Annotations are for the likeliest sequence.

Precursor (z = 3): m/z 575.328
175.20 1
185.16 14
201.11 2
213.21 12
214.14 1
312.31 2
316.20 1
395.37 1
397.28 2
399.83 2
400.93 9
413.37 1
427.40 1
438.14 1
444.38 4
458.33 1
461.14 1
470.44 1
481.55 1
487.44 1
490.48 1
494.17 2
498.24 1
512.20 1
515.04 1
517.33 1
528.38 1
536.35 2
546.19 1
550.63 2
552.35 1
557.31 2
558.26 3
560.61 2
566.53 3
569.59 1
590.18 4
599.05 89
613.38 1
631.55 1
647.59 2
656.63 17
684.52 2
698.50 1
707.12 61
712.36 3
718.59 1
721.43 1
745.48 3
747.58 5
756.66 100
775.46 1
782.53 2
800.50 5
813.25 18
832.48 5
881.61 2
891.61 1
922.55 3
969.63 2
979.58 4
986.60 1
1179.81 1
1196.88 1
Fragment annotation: 185.16 a2 | 213.21 b2 | 399.83 y11+++ | 400.93 y7++ | 444.38 y3 | 494.17 y9++ | 550.63 y10++ | 599.05 y11++ | 656.63 y12++ | 707.12 y13++ | 712.36 y6-NH3 | 747.58 y14-H2O++ | 756.66 y14++ | 800.50 y7 | 813.25 y15++ | 969.63 y9-NH3
Possible peptides:
1) VLVTDPIADAGLDRLR (99%)
Cleavages seen: 9 of 15 | Observed mass: 1722.962 Da

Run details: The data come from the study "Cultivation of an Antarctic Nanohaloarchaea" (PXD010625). The study cultivates the Antarctic nanohaloarchaeon Candidatus Nanohaloarchaeum antarcticus and shows it depends on the haloarchaeal host Halorubrum lacusprofundi. Proteomics of an enrichment co-culture rich in the nanohaloarchaeon assessed its metabolic pathways and the very large SPEARE protein. Protein from one culture was separated by gel electrophoresis into molecular-weight slices, and each slice was analysed. The protease here was trypsin. Instrument: Orbitrap Fusion Lumos. Fragment masses are of low resolution, good to about 0.5 m/z.